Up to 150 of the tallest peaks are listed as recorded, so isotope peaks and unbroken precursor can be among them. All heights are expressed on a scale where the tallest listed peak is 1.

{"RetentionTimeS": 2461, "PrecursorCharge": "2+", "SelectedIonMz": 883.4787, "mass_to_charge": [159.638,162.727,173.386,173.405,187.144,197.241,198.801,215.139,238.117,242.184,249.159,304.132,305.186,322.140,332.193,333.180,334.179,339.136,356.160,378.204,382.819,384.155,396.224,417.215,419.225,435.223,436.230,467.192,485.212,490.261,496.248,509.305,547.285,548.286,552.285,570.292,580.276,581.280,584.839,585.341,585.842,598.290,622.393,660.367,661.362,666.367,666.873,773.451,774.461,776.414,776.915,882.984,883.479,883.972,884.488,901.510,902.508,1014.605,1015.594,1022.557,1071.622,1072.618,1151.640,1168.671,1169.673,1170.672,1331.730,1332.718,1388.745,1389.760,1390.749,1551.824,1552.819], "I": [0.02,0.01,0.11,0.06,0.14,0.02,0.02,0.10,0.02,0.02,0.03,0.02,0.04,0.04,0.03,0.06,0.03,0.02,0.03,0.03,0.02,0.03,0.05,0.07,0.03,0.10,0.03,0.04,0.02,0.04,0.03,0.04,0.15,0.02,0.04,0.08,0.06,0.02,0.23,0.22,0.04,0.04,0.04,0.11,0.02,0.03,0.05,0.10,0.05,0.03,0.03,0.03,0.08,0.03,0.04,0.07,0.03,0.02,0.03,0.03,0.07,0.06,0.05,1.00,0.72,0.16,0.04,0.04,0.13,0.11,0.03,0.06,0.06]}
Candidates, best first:
1) TLYGYPGLQLLGASGQK: firm
Molecular formula: C81H128N20O24; Calculated monoisotopic mass: 1764.9410 Da; Precursor error: +1.0 ppm; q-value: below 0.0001; Source protein: DUF4232 domain-containing protein (FEAC_03240, A0A0D8FYV9); Taxon: Ferrimicrobium acidiphilum; Termini: one end was not made by the enzyme
Explained peaks: y12 at 1168.671, y12 iso1 at 1169.673, y12^2 at 584.839, y12^2 iso1 at 585.341, y12 iso2 at 1170.672, y6 at 547.285, a2 at 187.144, y14 at 1388.745, y7 at 660.367, y14 iso1 at 1389.760, b2 at 215.139, b4 at 435.223, y8 at 773.451, a5 at 570.292, p^2 at 883.479, y9 at 901.510, y11 at 1071.622, b4-H2O at 417.215, y15 iso1 at 1552.819, y11 iso1 at 1072.618, b5-H2O at 580.276, y15 at 1551.824, y8 iso1 at 774.461, int(PGLQ) at 396.224, y13^2 iso1 at 666.873, y12-NH3 at 1151.640, y13 at 1331.730, y12^2 iso2 at 585.842, int(PGLQLL) at 622.393, y5 at 490.261, b5 at 598.290, int(PGLQL) at 509.305, y13^2 at 666.367, y4 at 419.225, b3 at 378.204, y9 iso1 at 902.508, b4 iso1 at 436.230, int(YGY) at 384.155, y15^2 at 776.414, y3 at 332.193, y15^2 iso1 at 776.915, y10 at 1014.605, y6 iso1 at 548.286, b5-H2O iso1 at 581.280

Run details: The specimen is from Ferrimicrobium acidiphilum DSM 19497. Conditions of this sample: run type: fraction series; strain: DSM 19497; material: cells; fraction: basic reverse phase fraction 03. The digestion used trypsin. Precursors were fragmented using HCD; instrument: Orbitrap Fusion.